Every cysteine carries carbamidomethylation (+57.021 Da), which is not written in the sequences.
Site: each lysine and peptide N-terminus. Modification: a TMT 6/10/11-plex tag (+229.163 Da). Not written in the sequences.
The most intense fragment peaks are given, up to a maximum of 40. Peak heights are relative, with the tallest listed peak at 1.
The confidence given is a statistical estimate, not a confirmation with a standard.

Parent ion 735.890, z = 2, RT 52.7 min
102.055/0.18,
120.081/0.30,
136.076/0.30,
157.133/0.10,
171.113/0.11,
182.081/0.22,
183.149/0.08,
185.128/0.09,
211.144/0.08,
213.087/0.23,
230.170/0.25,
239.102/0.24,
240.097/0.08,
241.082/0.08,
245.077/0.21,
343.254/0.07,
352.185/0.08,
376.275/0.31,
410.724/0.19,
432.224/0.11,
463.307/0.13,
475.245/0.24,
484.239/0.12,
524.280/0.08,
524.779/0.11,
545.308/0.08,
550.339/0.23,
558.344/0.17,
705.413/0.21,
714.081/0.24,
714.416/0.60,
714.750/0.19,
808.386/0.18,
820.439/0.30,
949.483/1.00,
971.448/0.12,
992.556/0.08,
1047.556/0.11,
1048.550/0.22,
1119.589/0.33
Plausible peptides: {"ITNFDEVALGY": "almost certain, 99%"}
Elemental formula: C65[13C]4H104N13[15N]O21 | Monoisotopic mass: 1469.7605 Da | Bond coverage: 9 of 10 | Species: Oceanidesulfovibrio marinus | Precursor neutral mass: 1469.765 Da | Peptide ends: one end was not made by the enzyme | Order not shown by the fragments: T2-N3
Peak identities:
ion	m/z
y1	182.081
y2	239.102
y3	352.185
b1	343.254
b3	558.344
b4	705.413
b5	820.439
b6	949.483
b7	1048.550
b8	1119.589
int(AL-CO)	157.133
int(VA)	171.113
int(AL)	185.128
int(DE)	245.077
immonium E	102.055
immonium F	120.081
immonium Y	136.076
cleaved tag	230.170

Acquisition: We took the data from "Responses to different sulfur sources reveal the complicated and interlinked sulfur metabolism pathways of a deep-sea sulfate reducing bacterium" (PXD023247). Origin (species): Oceanidesulfovibrio marinus. Experimental condition: run type: fraction series; strain: CS1; material: cells. Protein cleavage by trypsin. How were the spectra acquired? On Q Exactive Plus, using HCD.